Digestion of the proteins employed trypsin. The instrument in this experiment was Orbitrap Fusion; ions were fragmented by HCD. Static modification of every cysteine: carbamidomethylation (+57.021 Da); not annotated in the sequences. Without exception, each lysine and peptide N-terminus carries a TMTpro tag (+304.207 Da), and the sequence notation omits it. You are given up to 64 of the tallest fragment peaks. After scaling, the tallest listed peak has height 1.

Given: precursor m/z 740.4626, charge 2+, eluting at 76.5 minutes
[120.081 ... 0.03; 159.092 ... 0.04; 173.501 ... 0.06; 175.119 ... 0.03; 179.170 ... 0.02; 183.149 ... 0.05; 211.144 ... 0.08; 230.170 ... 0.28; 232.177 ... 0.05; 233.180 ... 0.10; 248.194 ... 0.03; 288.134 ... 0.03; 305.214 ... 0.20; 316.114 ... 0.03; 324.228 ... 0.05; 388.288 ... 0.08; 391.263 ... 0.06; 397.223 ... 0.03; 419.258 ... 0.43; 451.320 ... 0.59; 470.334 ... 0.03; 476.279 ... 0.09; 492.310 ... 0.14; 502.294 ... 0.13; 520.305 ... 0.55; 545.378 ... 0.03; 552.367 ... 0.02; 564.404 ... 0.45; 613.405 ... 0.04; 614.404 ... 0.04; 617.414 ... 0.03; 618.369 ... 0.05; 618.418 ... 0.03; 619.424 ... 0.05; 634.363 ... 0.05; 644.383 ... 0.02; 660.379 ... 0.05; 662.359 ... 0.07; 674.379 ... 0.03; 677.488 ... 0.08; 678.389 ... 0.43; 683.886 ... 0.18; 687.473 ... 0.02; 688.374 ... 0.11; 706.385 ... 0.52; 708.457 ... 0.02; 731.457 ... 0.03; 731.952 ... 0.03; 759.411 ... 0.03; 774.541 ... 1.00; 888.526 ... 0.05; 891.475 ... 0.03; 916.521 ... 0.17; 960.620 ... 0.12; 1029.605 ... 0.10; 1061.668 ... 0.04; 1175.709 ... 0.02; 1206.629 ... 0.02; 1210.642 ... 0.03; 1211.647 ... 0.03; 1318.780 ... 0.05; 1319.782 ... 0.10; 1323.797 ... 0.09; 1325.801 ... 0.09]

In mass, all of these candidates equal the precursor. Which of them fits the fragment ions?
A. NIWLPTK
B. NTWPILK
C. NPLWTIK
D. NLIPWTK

The answer is B. Tally of matched b and y ions: 5 for A, 11 for B, 6 for C and 5 for D.

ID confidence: 99%
Assignments: y(1) at 451.32, y(2) at 564.40, y(3) at 677.49, y(4) at 774.54, y(5) at 960.62, y(6) at 1061.67, b(1) at 419.26, b(2) at 520.31, b(3) at 706.39, b(5) at 916.52, b(6) at 1029.61, b(2)-H2O at 502.29, b(3)-H2O at 688.37, a(1) at 391.26, a(2) at 492.31, a(3) at 678.39, a(5) at 888.53, p-H2O++ at 731.46, p-NH3++ at 731.95, int PI-CO at 183.15, int PI at 211.14, int TW at 288.13, int PIL at 324.23, int WPI at 397.22, immonium W at 159.09, whole tag at 305.21